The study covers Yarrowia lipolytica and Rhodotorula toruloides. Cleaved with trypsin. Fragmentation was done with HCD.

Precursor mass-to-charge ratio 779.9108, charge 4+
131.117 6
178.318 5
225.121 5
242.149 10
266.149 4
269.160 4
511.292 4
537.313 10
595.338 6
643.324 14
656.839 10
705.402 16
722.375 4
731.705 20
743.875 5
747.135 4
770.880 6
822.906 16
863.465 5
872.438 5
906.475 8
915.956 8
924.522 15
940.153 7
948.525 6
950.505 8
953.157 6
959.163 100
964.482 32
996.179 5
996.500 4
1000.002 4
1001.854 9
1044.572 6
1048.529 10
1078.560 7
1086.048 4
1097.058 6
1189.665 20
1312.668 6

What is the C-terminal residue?
R = arginine.

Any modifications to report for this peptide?
No reportable modification.

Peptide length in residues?
32 residues in total.

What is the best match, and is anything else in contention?
IQGTASRPLPPAPSVSASSPHQSSAPAPPPAR (high, 99%)

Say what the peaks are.
959.16 y30+++
964.48 y20++
1189.67 b12+
731.71 y23+++
705.40 y7+
822.91 y17++
924.52 b9+
643.32 y20+++
537.31 y5+
656.84 y13++
1048.53 y22++
242.15 b2+
1001.85 y31+++
950.51 y10+
906.48 y28+++
915.96 y19++
940.15 y29+++
1078.56 y11+
770.88 y16-NH3++
1312.67 y13+
1097.06 y23++
595.34 b12++
872.44 y18++
863.47 y9+
743.88 y15++
225.12 b2-NH3+
266.15 internal PPA
269.16 y5++
511.29 b10++
1000.00 y21++